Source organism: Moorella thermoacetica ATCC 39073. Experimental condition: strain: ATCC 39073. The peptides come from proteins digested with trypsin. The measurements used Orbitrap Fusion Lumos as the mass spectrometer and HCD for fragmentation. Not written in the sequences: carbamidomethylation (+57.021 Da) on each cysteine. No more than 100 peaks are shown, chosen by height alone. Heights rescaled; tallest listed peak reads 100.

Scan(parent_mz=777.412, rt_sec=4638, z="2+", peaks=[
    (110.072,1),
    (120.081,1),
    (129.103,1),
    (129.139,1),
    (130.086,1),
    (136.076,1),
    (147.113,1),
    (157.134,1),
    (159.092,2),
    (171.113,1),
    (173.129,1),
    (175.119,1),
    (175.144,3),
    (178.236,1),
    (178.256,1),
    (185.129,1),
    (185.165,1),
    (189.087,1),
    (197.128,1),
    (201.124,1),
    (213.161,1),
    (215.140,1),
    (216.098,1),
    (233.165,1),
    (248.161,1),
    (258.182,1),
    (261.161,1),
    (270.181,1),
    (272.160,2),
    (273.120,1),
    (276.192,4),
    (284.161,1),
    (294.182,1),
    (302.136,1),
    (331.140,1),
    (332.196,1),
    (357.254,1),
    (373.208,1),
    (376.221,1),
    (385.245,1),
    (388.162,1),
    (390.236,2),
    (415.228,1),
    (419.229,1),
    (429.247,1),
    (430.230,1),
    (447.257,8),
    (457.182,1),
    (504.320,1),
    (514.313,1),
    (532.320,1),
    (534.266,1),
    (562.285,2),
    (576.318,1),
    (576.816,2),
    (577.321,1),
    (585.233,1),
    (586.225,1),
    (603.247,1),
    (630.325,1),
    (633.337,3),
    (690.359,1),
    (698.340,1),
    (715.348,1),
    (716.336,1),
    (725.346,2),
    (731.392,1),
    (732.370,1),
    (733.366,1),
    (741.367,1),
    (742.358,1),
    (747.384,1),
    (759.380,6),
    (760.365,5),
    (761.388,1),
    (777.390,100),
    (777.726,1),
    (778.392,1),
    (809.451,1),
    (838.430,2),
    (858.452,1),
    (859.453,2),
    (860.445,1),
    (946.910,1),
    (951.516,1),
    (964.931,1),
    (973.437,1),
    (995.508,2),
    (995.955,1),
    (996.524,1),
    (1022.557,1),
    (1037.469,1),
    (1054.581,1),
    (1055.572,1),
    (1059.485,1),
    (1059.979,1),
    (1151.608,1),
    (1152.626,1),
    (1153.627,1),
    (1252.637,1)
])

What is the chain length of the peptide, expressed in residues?
Length: 15 residues.

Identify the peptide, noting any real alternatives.
TSLTEALLYN[+0.9840]AGATK - 99%

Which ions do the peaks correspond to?
- y5, 447.257
- y6, 562.285
- int LLY, 390.236
- y7, 725.346
- y8, 838.430
- immonium Y, 136.076
- b3-H2O, 284.161
- y11, 1151.608
- y10, 1022.557
- y9, 951.516
- y4, 376.221
- b2, 189.087
- y1-NH3, 130.086
- y1-H2O, 129.103
- y12, 1252.637
- y5-NH3, 430.230
- y2, 248.161
- y1, 147.113
- int TEA, 302.136
- y5-H2O, 429.247

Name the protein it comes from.
Elongation factor G (Moth_1142, Q2RJD3), residues 23 to 37 (shared; other genes: 1).